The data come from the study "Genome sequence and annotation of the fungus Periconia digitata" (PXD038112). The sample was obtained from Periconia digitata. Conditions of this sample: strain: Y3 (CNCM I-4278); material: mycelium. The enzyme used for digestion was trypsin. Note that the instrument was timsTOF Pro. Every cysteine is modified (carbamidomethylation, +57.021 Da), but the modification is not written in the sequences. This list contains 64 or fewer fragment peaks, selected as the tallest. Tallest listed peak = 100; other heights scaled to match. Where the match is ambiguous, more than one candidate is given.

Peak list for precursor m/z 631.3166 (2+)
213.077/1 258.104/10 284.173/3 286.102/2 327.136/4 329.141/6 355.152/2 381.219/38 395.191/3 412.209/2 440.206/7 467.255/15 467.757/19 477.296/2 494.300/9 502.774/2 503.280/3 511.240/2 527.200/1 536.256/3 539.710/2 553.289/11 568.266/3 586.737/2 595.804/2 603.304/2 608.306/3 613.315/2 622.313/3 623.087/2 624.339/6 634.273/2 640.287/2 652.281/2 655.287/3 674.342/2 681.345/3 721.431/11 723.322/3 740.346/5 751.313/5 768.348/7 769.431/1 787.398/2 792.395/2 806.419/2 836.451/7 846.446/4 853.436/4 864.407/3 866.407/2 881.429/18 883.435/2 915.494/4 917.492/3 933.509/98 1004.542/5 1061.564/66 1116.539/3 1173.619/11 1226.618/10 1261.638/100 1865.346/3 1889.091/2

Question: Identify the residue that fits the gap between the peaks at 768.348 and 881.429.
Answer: The gap comes to 113.081. The residue that fits is leucine or isoleucine (L/I), residue mass 113.084.

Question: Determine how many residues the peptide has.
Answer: It contains 12 residues.

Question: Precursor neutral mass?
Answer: Mass (neutral) 1260.619 Da, computed as (m/z − 1.00728) × 2.

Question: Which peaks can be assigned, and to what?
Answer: 284.173 (y2 +HK); 381.219 (y3 +P); 494.300 (y4 +I); 721.431 (y6 +NL); 836.451 (y7 +D); 933.509 (y8 +P); 467.255 (y8++); 1004.542 (y9 +A); 502.774 (y9++); 1061.564 (y10 +G); 595.804 (y11++ +E); 258.104 (b3 +AEG); 329.141 (b4 +A); 768.348 (b8); 881.429 (b9 +I); 915.494 (y8-H2O); 751.313 (b8-NH3); 864.407 (b9-NH3); 740.346 (a8); 853.436 (a9); 622.313 (parent-H2O++); 1261.638 (parent); 440.206 (internal-PDNL); 553.289 (internal-PDNLI)

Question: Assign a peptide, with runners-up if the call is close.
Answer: AEGAPDNLIPHK (90%)